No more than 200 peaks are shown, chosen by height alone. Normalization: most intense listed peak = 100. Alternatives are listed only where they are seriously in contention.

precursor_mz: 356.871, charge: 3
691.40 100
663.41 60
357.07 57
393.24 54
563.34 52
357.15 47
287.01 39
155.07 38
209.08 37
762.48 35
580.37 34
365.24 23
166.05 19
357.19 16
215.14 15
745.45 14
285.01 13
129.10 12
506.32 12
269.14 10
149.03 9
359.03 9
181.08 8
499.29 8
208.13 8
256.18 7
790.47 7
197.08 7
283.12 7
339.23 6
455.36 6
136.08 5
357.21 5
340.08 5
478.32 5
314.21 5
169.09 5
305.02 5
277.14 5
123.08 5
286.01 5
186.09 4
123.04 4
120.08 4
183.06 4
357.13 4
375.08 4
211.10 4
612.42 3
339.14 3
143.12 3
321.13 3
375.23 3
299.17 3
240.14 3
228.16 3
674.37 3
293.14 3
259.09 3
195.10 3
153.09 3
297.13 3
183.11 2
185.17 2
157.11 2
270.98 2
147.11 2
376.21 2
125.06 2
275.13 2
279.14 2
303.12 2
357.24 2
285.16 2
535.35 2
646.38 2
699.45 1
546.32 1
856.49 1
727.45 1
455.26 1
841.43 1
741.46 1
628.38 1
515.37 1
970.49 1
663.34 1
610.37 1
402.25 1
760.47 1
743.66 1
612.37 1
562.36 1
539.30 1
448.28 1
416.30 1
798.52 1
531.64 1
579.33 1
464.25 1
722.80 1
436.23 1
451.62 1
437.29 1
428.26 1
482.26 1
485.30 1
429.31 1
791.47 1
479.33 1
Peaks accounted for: 166.05 -> y1, 279.14 -> y2, 256.18 -> b2, 393.24 -> b3, 506.32 -> b4, 563.34 -> b5, 691.40 -> b6, 790.47 -> b7, 215.14 -> y2-CH4SO, 314.21 -> y3-CH4SO, 499.29 -> y5-CH4SO, 120.08 -> b2-NH3++, 375.23 -> b3-H2O, 376.21 -> b3-NH3, 546.32 -> b5-NH3, 674.37 -> b6-NH3, 365.24 -> a3, 478.32 -> a4, 535.35 -> a5, 663.41 -> a6, 762.48 -> a7, 285.16 -> internal GQV, 299.17 -> internal IGQ, 436.23 -> internal HIGQ, 479.33 -> a4 13C, 791.47 -> b7 13C
Proposed peptides:
1. RVHIGQVIM(ox), 0.99
Chemical formula: C46H81N15O12S; Monoisotopic mass: 1067.5910 Da; Explained intensity: 46%; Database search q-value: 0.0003

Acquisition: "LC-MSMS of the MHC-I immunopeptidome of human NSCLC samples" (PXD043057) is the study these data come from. The sample comes from Homo sapiens. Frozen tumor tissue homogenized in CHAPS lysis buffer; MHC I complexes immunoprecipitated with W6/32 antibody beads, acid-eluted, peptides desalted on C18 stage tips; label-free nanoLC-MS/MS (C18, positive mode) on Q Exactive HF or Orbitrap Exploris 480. Recorded for this sample: material: lung tumor tissue; clinical group: non-small cell lung carcinoma; extract: MHC class I immunoprecipitation (W6/32), eluted peptides. There was no protease digestion in this experiment.